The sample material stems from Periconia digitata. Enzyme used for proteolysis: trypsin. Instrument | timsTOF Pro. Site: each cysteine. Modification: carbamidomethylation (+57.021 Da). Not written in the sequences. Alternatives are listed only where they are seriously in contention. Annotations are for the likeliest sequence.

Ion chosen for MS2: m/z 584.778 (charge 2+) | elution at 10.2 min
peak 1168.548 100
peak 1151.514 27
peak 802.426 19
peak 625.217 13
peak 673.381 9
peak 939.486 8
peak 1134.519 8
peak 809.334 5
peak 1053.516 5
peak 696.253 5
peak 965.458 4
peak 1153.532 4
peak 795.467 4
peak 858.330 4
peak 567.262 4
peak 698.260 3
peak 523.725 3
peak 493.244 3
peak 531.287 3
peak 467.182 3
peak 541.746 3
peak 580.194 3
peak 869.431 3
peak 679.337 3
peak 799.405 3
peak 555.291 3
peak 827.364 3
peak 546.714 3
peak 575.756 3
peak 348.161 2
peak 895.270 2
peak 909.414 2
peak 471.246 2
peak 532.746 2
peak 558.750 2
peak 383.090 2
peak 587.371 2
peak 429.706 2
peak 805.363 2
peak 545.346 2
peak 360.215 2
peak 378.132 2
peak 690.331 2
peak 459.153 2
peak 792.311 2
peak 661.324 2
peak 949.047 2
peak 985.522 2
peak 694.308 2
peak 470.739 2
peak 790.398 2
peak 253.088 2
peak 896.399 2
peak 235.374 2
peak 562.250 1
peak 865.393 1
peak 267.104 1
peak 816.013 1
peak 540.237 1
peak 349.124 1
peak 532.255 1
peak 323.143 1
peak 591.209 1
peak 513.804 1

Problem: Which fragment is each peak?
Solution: 360.215 (y4), 673.381 (y7), 802.426 (y8), 939.486 (y9), 1053.516 (y10), 625.217 (b5), 696.253 (b6), 809.334 (b7), 349.124 (b3-H2O), 792.311 (b7-NH3), 1168.548 (precursor), 467.182 (HEEA internal)

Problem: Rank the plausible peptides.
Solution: DNHEEALVGGK
Estimated confidence: 99%
Lower-ranked matches: none found

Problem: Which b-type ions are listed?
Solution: b5, b6 and b7.